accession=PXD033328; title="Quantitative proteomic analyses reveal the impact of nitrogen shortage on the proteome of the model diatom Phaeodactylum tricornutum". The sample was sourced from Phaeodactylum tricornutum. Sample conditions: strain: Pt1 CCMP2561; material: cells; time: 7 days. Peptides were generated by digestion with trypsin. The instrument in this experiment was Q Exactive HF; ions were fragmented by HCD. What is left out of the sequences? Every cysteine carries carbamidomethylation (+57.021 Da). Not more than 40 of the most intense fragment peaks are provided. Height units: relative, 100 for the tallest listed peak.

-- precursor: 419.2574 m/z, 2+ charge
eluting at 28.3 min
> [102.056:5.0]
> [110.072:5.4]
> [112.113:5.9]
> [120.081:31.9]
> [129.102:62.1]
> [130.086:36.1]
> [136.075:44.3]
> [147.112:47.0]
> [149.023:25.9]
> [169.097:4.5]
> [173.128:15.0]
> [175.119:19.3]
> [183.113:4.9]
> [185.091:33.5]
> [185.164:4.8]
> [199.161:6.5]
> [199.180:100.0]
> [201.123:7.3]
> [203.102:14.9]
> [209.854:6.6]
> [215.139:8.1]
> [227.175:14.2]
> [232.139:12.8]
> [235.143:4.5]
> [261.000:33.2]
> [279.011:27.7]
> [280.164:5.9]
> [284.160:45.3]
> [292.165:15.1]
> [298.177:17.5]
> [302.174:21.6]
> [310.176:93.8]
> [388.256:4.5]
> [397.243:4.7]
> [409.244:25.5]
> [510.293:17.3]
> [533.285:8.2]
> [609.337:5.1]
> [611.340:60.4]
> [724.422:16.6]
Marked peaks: y1 +K 147.112; y2 +Y 310.176; y3 +V 409.244; y4 +T 510.293; y5 +T 611.340; y6 +L 724.422; b2 +LL 227.175; y1-H2O 129.102; y1-NH3 130.086; y2-H2O 292.165; a2 199.180; TV-CO internal 173.128; TV-H2O internal 183.113; TT-H2O internal 185.091; TV internal 201.123; TT internal 203.102; LT internal 215.139; imm. Y 136.075
Sequence: LLTTVYK
Probability: 0.99
PTMs: none | Chemical formula: C40H68N8O11 | Precursor mass error: -0.6 ppm | Explained intensity: 67% | Bond coverage: 6 of 6 | Observed mass: 836.500 Da | Order not fixed by the main ion series: none